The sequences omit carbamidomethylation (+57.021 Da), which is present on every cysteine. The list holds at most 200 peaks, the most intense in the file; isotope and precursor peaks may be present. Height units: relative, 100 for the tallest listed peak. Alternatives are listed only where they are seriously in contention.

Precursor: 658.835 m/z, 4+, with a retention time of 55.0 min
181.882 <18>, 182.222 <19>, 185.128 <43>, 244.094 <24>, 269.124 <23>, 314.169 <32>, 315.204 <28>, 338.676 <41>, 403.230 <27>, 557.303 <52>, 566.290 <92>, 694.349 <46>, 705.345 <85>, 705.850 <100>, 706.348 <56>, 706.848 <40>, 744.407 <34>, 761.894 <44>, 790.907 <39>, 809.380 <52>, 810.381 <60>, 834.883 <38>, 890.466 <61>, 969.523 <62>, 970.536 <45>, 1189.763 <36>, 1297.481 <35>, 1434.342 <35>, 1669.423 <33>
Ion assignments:
mz,ion
705.850,b12^2+i
566.290,y4
705.345,b12^2
969.523,b8
706.348,b12^2+2i
809.380,y6
694.349,y5
761.894,b13^2
338.676,y5-H2O^2
706.848,b12^2+3i
403.230,y3
Best hit: LLRFQSSHHSTDITSLDQYVER, 0.90
Modified residues: none; Chemical formula: C114H178N34O38; Monoisotopic mass: 2631.3041 Da; Bond coverage: 7 of 21; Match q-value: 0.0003; Protein match: Endoplasmin (Hsp90b1, P08113); Measured neutral mass: 2631.311 Da; Order not shown by the fragments: L1-H8, H9-D12, T14-L16, V20-R22

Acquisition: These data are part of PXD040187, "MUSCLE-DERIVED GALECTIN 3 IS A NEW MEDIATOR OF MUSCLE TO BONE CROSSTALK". Material from Mus musculus was analysed. The proteins underwent trypsin digestion. MS used: Q Exactive.